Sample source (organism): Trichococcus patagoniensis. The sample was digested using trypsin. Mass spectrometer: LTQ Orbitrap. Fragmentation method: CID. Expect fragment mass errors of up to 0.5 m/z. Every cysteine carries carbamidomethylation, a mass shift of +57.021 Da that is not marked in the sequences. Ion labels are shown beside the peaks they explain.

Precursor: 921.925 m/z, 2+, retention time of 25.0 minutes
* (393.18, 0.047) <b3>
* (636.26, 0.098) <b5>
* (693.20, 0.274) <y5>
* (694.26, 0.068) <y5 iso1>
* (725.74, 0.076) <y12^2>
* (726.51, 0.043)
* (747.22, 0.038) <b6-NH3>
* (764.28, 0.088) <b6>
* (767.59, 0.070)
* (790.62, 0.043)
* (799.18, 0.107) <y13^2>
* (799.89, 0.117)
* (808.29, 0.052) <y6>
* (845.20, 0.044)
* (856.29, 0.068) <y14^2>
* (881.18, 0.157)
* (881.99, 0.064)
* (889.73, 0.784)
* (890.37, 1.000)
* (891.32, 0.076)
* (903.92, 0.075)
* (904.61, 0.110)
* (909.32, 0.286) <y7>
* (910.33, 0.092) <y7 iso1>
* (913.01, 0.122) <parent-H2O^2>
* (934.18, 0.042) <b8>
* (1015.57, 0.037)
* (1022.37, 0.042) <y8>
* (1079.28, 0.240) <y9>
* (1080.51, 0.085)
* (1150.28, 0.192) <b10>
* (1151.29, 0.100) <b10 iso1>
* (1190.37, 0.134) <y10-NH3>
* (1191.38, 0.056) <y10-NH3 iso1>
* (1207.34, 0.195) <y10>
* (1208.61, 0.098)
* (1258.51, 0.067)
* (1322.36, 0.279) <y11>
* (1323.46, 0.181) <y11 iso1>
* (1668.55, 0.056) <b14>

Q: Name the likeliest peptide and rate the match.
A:
- MNFKDQGITDEM(ox)LER: confident

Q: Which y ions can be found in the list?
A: y5, y6, y7, y8, y9, y10, y11, y12, y13 and y14.

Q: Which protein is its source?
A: Aldehyde-alcohol dehydrogenase (C8U37_1337, A0A2T5I843), residues 816 to 830.